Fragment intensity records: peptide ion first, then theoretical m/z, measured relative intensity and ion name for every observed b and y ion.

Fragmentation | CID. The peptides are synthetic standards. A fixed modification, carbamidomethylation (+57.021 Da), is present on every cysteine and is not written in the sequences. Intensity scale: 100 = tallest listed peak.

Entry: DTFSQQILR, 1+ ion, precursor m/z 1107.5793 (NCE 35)
529.346 (1) y4
579.241 (1) b5
657.404 (1) y5
707.299 (4) b6
744.436 (2) y6
820.384 (4) b7
891.505 (3) y7
933.468 (1) b8
992.552 (100) y8

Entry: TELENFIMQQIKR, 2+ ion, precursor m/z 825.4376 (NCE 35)
303.214 (5) y2
344.182 (2) b3
416.298 (5) y3
473.224 (3) b4
532.308 (3) y8++
544.357 (9) y4
587.267 (3) b5
589.329 (13) y9++
653.850 (10) y10++
672.415 (21) y5
710.392 (51) y11++
734.336 (16) b6
738.382 (4) b12++
774.914 (10) y12++
803.456 (100) y6
847.420 (4) b7
916.540 (36) y7
978.460 (2) b8
1063.608 (20) y8
1106.519 (6) b9
1177.651 (16) y9
1234.577 (4) b10
1306.694 (6) y10
1347.661 (3) b11
1419.778 (4) y11
1475.756 (4) b12

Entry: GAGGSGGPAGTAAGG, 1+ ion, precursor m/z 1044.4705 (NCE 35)
433.204 (7) y6
601.294 (77) y8
612.274 (16) b9
658.315 (58) y9
669.295 (12) b10
715.337 (58) y10
770.343 (28) b11
802.369 (30) y11
841.380 (40) b12
859.390 (26) y12
912.417 (5) b13
916.412 (100) y13
969.438 (2) b14

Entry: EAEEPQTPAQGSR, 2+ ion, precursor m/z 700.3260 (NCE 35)
319.172 (6) y3
330.130 (3) b3
422.717 (3) y8++
447.231 (4) y4
459.172 (16) b4
471.244 (46) y9++
518.268 (4) y5
535.765 (5) y10++
600.286 (5) y11++
615.321 (75) y6
684.284 (7) b6
716.369 (21) y7
785.331 (19) b7
844.427 (3) y8
941.480 (100) y9
953.421 (2) b9
1070.522 (7) y10
1081.480 (4) b10
1225.533 (1) b12

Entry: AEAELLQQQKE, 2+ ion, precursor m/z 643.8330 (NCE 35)
201.087 (10) b2
272.124 (10) b3
276.155 (32) y2
387.211 (10) y6++
401.167 (22) b4
404.214 (15) y3
508.275 (2) y8++
514.251 (59) b5
532.273 (32) y4
543.793 (11) y9++
570.306 (24) b10++
608.314 (16) y10++
627.335 (100) b6
660.331 (50) y5
755.393 (45) b7
773.415 (30) y6
883.452 (14) b8
886.499 (17) y7
1011.511 (43) b9
1015.542 (16) y8
1086.579 (12) y9
1139.605 (2) b10